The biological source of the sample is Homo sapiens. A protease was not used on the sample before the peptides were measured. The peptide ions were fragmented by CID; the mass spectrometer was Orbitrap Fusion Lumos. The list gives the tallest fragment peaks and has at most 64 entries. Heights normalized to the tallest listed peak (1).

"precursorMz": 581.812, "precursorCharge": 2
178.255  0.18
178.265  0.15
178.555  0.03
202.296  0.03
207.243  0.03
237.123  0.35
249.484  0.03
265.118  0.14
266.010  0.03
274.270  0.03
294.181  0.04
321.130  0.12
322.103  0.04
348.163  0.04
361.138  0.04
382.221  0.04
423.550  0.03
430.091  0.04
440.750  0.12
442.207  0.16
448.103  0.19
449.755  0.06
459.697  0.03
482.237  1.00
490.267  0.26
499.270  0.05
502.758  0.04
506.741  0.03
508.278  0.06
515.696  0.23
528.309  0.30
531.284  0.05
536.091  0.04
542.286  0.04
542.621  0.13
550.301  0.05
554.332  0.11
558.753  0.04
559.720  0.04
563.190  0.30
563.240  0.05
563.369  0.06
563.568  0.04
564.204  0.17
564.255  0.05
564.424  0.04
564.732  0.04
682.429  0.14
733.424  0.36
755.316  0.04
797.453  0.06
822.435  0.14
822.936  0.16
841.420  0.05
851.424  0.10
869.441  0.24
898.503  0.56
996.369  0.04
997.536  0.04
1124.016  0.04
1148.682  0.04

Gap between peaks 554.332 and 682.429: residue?
With a residue mass of 128.095, lysine (K) matches the gap of 128.097.

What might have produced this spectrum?
#1 TYTDKLFKF (near certain)

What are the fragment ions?
y2 = 294.181, y4 = 554.332, y5 = 682.429, y6 = 797.453, y7 = 898.503, y7++ = 449.755, y8++ = 531.284, b2 = 265.118, b7 = 869.441, b8 = 997.536, b8++ = 499.270, y7-H2O++ = 440.750, b7-H2O = 851.424, b8-H2O++ = 490.267, a2 = 237.123

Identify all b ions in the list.
b2, b7 and b8.

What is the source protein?
Cartilage acidic protein 1 (CRTAC1, Q9NQ79), residues 144 to 152.

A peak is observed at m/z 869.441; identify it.
m/z 869.441 is b7: the first 7 residues (TYTDKLF), charge 1+.

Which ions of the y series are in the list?
y2, y4, y5, y6, y7 and y8.